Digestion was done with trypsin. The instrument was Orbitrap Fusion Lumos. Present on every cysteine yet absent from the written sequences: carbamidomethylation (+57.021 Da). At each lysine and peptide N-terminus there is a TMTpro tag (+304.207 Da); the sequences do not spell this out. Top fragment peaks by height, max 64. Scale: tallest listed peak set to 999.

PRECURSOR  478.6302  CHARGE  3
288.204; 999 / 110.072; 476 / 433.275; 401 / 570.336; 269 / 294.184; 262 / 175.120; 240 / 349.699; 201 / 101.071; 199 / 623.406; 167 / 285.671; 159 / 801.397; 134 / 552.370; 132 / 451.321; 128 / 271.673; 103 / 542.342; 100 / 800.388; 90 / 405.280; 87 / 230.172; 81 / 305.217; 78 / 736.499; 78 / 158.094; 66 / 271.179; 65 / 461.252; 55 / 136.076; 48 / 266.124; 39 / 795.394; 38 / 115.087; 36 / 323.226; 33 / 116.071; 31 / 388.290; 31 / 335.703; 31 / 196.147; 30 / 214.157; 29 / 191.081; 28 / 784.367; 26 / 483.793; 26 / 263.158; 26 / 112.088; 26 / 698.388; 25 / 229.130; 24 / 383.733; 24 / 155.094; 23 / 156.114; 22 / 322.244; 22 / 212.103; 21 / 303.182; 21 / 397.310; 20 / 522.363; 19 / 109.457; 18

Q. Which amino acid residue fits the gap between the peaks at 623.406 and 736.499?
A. Gap of 113.093 observed, consistent with residue mass 113.084 for leucine or isoleucine (L/I).

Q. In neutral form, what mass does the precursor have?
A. That works out to 1432.869 Da: (m/z − 1.00728) × 3.

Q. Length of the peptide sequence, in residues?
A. Residues: 7.

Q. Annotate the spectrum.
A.
451.321,y1
552.370,y2
623.406,y3
736.499,y4
433.275,b1
570.336,b2
285.671,b2++
698.388,b3
349.699,b3++
405.280,a1
542.342,a2
266.124,int. HQ
101.071,Imm-Q
110.072,Imm-H
305.217,intact tag

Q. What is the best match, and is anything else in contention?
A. QHQLATK
Confidence: 0.99